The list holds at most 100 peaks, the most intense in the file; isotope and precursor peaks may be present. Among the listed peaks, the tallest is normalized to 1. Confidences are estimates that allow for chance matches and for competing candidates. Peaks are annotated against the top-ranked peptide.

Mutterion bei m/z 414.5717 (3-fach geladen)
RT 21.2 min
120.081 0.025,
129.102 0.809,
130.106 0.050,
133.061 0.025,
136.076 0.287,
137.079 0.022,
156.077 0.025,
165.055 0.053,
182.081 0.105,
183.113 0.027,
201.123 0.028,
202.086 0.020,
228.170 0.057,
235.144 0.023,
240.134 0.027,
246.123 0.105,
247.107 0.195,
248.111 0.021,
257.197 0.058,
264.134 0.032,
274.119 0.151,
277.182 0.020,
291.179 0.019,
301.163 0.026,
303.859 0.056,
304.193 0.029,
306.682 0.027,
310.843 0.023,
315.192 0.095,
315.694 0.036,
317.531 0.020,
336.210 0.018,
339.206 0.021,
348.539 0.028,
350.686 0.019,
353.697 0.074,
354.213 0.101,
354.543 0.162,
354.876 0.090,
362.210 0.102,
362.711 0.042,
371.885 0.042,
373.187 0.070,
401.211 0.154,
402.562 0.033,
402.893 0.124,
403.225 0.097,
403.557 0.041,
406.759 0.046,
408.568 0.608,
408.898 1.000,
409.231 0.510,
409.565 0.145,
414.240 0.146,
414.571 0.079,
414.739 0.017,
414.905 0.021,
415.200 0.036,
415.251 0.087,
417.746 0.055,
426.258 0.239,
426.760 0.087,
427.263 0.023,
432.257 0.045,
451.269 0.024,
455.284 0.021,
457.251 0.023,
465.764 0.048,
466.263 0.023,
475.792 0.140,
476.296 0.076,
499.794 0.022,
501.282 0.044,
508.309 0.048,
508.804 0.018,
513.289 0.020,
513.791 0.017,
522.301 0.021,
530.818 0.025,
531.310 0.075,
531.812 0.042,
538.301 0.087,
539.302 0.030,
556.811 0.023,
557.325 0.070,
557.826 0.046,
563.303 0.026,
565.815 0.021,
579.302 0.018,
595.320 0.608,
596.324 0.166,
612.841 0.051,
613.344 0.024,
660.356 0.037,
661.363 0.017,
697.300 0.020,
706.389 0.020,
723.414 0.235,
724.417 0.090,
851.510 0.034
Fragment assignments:
| m/z | ion |
|---|---|
| 182.081 | y1 |
| 451.269 | y3 |
| 538.301 | y4 |
| 595.320 | y5 |
| 723.414 | y6 |
| 362.210 | y6²⁺ |
| 851.510 | y7 |
| 426.258 | y7²⁺ |
| 475.792 | y8²⁺ |
| 317.531 | y8³⁺ |
| 557.325 | y9²⁺ |
| 371.885 | y9³⁺ |
| 530.818 | b9²⁺ |
| 706.389 | y6-NH3 |
| 353.697 | y6-NH3²⁺ |
| 417.746 | y7-NH3²⁺ |
| 274.119 | b2-H2O |
| 373.187 | b3-H2O |
| 501.282 | b4-H2O |
| 315.192 | b5-H2O²⁺ |
| 465.764 | b8-NH3²⁺ |
| 522.301 | b9-NH3²⁺ |
| 264.134 | a2 |
| 408.568 | prec-H2O³⁺ |
| 408.898 | prec-NH3³⁺ |
| 414.571 | prec³⁺ |
| 228.170 | int. VK |
| 257.197 | int. KK |
| 301.163 | int. GSR |
| 136.076 | Y immonium |
| 137.079 | Y immonium M+1 |
| 315.694 | b5-H2O²⁺ M+1 |
| 362.711 | y6²⁺ M+1 |
| 409.231 | prec-NH3³⁺ M+1 |
| 409.565 | prec-NH3³⁺ M+2 |
| 414.905 | prec³⁺ M+1 |
| 426.760 | y7²⁺ M+1 |
| 427.263 | y7²⁺ M+2 |
| 466.263 | b8-NH3²⁺ M+1 |
| 476.296 | y8²⁺ M+1 |
| 539.302 | y4 M+1 |
| 557.826 | y9²⁺ M+1 |
| 596.324 | y5 M+1 |
| 724.417 | y6 M+1 |
Peptide: QYVKKGSRIY (very high)
PTMs: none
Matched intensity: 63%
Backbone bonds with an ion: 8 of 9
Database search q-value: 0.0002
Protein: Single-stranded DNA-binding protein, mitochondrial (SSBP1, Q04837)
Position in protein: 100-109
Measured neutral mass: 1240.693 Da
Order taken from the database: R8-I9

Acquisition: The sample material stems from Homo sapiens. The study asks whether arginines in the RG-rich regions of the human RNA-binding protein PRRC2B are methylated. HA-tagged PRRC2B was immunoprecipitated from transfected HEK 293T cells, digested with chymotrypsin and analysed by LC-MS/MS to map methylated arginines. Sample details: strain: HEK 293T; extract: chymotrypsin digest. The digesting enzyme was chymotrypsin. Note that the data were acquired on Q Exactive with HCD fragmentation.